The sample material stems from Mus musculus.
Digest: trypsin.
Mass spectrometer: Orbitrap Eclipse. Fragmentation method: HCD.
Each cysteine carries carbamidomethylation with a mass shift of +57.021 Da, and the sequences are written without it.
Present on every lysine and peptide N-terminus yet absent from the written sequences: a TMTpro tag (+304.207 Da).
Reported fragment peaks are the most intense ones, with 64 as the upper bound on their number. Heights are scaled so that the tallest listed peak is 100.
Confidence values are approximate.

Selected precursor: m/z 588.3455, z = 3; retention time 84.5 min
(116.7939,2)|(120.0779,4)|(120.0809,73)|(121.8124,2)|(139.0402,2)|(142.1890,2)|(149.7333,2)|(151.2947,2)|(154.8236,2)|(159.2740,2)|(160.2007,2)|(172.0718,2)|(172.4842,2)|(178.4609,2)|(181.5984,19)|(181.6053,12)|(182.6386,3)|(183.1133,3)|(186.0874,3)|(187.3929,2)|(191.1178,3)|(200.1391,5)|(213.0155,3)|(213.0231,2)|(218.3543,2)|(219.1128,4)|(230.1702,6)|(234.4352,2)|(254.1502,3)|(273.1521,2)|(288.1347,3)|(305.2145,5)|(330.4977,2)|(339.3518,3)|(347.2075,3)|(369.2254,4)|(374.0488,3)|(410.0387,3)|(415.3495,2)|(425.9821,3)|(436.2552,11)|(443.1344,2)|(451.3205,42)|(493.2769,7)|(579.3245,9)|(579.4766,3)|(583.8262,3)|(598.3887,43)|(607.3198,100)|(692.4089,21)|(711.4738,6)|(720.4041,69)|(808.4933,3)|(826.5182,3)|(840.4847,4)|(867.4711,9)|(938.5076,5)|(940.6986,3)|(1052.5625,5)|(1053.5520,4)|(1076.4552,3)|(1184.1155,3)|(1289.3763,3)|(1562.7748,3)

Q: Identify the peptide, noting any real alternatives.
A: {"MGNIFANLFK": "99%"}

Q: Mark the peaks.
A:
- immonium F, 120.0809
- int GN, 172.0718
- int AN, 186.0874
- int FA-CO, 191.1178
- int FA, 219.1128
- cleaved tag, 305.2145
- b1+, 436.2552
- y1+, 451.3205
- b2+, 493.2769
- a3+, 579.3245
- y2+, 598.3887
- b3+, 607.3198
- a4+, 692.4089
- y3+, 711.4738
- b4+, 720.4041
- y4-NH3+, 808.4933
- b5+, 867.4711
- b6+, 938.5076
- b7+, 1052.5625

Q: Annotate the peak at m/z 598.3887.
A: Identity of m/z 598.3887: y2+ - the last 2 residues (FK), charge 1+.

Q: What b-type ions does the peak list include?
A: b1, b2, b3, b4, b5, b6 and b7.

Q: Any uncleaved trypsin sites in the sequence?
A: No, none.

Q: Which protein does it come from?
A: ADP-ribosylation factor 1 (Arf1, P84078), residues 1 to 10.